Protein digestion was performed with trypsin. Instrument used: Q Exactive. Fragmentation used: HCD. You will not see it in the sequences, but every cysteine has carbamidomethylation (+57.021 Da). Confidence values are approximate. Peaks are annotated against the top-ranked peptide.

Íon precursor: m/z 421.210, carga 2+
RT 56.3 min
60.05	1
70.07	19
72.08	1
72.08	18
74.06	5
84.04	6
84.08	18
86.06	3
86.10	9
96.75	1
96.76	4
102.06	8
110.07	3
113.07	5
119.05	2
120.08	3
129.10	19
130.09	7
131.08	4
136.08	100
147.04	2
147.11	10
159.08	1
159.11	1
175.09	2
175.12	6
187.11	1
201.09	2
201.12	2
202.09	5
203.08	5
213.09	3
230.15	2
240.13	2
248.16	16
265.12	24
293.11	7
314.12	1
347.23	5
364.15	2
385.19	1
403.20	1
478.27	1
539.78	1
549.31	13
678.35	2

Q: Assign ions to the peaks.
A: 72.08 imm. V, 74.06 imm. T, 84.04 imm. E-H2O, 84.08 imm. K-NH3, 102.06 imm. E, 129.10 y1-H2O, 130.09 y1-NH3, 136.08 imm. Y, 147.11 y1, 175.09 int. AM-CO, 201.09 int. EA, 201.12 int. VT, 203.08 int. AM, 230.15 y2-H2O, 248.16 y2, 265.12 a2, 293.11 b2, 347.23 y3, 364.15 b3, 403.20 int. AMVT, 478.27 y4, 549.31 y5, 678.35 y6

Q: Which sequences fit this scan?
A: YEAMVTK (near certain, 99%)

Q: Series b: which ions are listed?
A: b2 and b3.